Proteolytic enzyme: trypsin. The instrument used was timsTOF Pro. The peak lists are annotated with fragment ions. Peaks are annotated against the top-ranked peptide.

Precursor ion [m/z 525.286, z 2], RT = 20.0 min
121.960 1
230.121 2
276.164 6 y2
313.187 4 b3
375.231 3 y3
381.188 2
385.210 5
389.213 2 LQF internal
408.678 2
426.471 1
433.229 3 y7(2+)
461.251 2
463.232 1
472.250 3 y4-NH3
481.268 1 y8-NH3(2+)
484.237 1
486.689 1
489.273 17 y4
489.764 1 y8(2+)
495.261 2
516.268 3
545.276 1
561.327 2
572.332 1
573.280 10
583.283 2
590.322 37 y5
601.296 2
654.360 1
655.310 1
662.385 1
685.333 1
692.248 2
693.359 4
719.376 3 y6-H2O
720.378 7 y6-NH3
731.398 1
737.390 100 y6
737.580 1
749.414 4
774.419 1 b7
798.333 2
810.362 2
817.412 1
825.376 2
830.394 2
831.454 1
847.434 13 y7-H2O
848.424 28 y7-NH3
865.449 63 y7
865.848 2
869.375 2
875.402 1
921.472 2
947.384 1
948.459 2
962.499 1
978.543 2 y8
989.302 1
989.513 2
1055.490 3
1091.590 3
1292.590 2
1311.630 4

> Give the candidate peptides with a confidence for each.
ALQFTNVTR [high]